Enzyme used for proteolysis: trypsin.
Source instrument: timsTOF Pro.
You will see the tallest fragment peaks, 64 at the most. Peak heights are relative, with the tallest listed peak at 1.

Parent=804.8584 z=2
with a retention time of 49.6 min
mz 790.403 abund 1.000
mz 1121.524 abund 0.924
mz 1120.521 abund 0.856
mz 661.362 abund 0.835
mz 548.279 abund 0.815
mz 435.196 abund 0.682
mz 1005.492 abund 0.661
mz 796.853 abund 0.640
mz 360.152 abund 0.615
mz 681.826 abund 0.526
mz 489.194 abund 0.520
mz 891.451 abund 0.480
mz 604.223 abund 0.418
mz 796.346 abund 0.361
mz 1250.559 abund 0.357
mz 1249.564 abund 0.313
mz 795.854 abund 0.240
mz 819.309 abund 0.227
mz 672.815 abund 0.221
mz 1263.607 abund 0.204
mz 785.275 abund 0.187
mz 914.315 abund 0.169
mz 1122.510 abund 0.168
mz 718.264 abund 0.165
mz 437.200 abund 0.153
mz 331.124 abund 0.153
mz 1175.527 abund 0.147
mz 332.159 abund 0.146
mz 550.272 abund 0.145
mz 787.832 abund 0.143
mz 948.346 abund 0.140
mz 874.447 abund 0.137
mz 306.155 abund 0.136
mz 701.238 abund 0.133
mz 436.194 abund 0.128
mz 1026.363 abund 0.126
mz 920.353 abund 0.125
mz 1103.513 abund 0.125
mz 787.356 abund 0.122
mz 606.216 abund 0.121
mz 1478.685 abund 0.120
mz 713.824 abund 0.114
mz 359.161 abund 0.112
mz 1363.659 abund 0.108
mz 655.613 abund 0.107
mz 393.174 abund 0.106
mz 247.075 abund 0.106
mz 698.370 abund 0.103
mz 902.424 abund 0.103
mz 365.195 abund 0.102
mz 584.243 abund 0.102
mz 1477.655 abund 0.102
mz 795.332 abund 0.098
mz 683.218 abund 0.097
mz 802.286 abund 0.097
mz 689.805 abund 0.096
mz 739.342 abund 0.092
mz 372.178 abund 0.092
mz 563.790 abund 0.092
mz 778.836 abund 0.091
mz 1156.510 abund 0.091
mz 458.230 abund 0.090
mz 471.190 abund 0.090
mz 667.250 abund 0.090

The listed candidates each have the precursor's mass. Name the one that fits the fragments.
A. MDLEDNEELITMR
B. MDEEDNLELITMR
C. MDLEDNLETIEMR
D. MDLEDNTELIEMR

Candidate D, MDLEDNTELIEMR. Looking at matched b and y ions, we get 13 for A, 5 for B, 15 for C and 19 for D.

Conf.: almost certain, 99%
Marked peaks: 247.075: b2, 306.155: y2, 331.124: internal-DNT, 332.159: a3, 360.152: b3, 435.196: y3, 471.190: b4-H2O, 489.194: b4, 548.279: y4, 604.223: b5, 661.362: y5, 672.815: y11-H2O^2+, 681.826: y11^2+, 701.238: b6-NH3, 718.264: b6, 739.342: y12^2+, 790.403: y6, 795.854: precursor-H2O^2+, 796.346: precursor-NH3^2+, 796.853: precursor-NH3^2+ isotope, 802.286: b7-NH3, 819.309: b7, 891.451: y7, 920.353: a8, 948.346: b8, 1005.492: y8, 1103.513: y9-NH3, 1120.521: y9, 1121.524: y9 isotope, 1156.510: b10-H2O, 1249.564: y10, 1250.559: y10 isotope, 1477.655: y12